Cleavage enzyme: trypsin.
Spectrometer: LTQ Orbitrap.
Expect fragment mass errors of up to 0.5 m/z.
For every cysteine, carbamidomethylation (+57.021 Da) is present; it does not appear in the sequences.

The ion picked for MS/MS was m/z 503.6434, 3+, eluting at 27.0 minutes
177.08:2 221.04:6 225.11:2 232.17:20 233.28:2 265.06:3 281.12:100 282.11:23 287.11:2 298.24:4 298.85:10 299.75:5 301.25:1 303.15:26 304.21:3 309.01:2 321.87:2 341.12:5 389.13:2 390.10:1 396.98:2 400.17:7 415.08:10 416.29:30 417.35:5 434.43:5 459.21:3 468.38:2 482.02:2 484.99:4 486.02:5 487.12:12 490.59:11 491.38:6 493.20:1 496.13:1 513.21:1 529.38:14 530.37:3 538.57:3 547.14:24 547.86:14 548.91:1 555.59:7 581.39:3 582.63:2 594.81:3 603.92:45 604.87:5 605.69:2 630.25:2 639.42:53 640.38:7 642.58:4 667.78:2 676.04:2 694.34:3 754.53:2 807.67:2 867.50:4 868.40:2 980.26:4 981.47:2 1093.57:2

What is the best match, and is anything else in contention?
ASLQPGTVLILLAGR - 99%

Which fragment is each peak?
y(2)+ = 232.17, y(3)+ = 303.15, b(4)+ = 400.17, y(4)+ = 416.29, y(4)+ isotope = 417.35, b(9)++ = 434.43, b(10)++ = 490.59, y(5)+ = 529.38, y(5)+ isotope = 530.37, b(11)++ or y(11)-NH3++ = 547.14, y(11)++ = 555.59, b(12)++ = 603.92, b(13)++ = 639.42, y(6)+ = 642.58, b(8)+ = 754.53, b(9)+ = 867.50, b(9)+ isotope = 868.40

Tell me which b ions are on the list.
b4, b8, b9, b10, b12 and b13.

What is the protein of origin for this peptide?
60S ribosomal protein L6 (LEL_01689, A0A168KTT7, Akanthomyces lecanii), residues 50 to 64.

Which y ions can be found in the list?
y2, y3, y4, y5, y6 and y11.

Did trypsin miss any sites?
It has none.